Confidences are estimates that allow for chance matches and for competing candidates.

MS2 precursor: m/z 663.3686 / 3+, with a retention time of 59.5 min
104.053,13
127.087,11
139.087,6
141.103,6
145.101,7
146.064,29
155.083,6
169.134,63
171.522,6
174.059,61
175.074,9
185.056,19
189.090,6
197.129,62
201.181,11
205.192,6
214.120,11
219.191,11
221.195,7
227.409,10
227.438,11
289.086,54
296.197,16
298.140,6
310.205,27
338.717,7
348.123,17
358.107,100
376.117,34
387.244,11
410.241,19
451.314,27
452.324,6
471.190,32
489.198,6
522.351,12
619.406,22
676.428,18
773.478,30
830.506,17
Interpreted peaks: 451.314 = y1; 522.351 = y2; 619.406 = y3; 310.205 = y3++; 676.428 = y4; 338.717 = y4++; 773.478 = y5; 387.244 = y5++; 830.506 = y6; 174.059 = b1; 289.086 = b2; 376.117 = b3; 489.198 = b4; 358.107 = b3-H2O; 471.190 = b4-H2O; 146.064 = a1; 348.123 = a3; 127.087 = internal GP-CO; 155.083 = internal GP; 169.134 = internal PV-CO; 197.129 = internal PV; 296.197 = internal PVV; 410.241 = internal PVVN; 104.053 = Imm-M
Likeliest peptide: (+42.01)-MDSLIPVVNFGPGPAK(+304.21) [probable, 90%]
Modified residues: acetylation on the N-terminus and an iTRAQ 8-plex tag on K16; Calculated monoisotopic mass: 1987.0755 Da

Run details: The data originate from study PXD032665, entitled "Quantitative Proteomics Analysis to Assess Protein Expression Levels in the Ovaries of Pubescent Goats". organism=Capra hircus. The sample: strain: Anhui white goat; material: ovary; itraq mix: prepubertal and pubertal ovaries. Proteolytic enzyme: trypsin. The instrument was Q Exactive HF.